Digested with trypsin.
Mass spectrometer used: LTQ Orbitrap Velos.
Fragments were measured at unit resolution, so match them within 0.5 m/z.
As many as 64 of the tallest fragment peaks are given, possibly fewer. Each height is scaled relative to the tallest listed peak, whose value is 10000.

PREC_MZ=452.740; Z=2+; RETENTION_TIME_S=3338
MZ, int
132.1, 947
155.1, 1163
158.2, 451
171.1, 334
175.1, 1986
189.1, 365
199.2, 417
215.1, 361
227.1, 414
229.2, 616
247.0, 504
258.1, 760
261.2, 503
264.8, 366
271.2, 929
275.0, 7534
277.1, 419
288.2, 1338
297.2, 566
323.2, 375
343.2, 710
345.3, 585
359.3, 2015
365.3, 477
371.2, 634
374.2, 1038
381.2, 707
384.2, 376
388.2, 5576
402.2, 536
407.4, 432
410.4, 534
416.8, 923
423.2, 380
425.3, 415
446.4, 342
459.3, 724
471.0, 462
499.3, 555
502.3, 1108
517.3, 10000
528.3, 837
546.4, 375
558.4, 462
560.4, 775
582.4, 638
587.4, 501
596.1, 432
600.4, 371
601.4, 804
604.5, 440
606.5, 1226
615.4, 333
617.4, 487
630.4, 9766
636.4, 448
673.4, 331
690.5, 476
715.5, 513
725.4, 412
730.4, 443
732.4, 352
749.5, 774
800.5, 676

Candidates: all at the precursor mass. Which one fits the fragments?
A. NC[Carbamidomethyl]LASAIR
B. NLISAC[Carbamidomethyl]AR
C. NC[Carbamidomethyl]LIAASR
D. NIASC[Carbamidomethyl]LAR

Choice A (NC[Carbamidomethyl]LASAIR).

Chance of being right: 99%
Ion assignments: 175.1 y(1); 247.0 a(2); 258.1 b(2)-NH3; 271.2 y(2)-NH3; 275.0 b(2); 288.2 y(2); 359.3 y(3); 371.2 b(3)-NH3; 388.2 b(3); 459.3 b(4); 499.3 y(5)-H2O; 517.3 y(5); 528.3 b(5)-H2O; 546.4 b(5); 617.4 b(6); 630.4 y(6); 730.4 b(7)